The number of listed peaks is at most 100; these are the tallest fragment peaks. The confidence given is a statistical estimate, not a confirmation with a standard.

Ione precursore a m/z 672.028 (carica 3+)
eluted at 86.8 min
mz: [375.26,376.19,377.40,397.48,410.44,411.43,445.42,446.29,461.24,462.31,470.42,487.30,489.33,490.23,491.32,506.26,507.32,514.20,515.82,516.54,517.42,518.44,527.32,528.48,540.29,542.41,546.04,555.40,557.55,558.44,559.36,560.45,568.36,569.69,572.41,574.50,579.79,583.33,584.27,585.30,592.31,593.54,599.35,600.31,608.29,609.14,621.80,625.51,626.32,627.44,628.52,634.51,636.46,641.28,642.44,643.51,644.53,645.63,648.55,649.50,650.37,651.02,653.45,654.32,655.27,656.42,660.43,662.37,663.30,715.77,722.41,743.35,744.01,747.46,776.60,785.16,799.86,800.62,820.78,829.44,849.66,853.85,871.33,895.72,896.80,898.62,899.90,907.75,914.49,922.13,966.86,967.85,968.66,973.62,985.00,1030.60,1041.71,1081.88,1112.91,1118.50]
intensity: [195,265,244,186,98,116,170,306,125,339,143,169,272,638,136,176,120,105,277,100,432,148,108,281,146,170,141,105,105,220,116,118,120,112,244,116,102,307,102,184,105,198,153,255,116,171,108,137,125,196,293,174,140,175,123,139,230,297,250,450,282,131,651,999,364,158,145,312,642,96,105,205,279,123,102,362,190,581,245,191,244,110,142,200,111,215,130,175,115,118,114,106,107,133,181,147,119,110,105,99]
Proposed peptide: TVTIINGDGIGPEVMAATVR
Certainty: 99%
Modifications: none
Molecular formula: C86H148N24O29S
Calculated monoisotopic mass: 2013.0565 Da
Source protein: Isocitrate dehydrogenase, NAD-dependent (MXAN_6337, Q1CYR1)
Location: 6-25
Taxon: Myxococcus xanthus
Precursor neutral mass: 2013.062 Da
Fragment matches:
* 375.26 = y3
* 446.29 = y4
* 517.42 = y5
* 648.55 = y6
* 747.46 = y7
* 973.62 = y9
* 1030.60 = y10
* 572.41 = y11++
* 744.01 = y15++
* 800.62 = y16++
* 907.75 = y18++
* 528.48 = b5
* 1041.71 = b11
* 634.51 = b13++
* 785.16 = b16++
* 820.78 = b17++
* 518.44 = y5 13C

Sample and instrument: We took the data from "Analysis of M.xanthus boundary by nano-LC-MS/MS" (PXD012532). Biological source: Myxococcus xanthus DK 1622. Proteomics of Myxococcus xanthus colony boundaries formed between wild-type DK1622 and the incompatible immunity mutant ΔMXAN_0049 on agar plates. Cells from the boundary zone are compared with cells from non-boundary interaction zones (DK1622 against DK1622 and ΔMXAN_0049 against ΔMXAN_0049), with three biological replicates each. Experimental condition: strain: DK1622; material: colony cells from interaction zone; medium: CTT agar (1.5%); pairing: wild type with wild type (non-boundary); genotype: wild type. Digestion of the proteins employed trypsin. Precursors were fragmented using CID; instrument: LTQ Orbitrap Velos. MS2 resolution: low (0.5 m/z tolerance).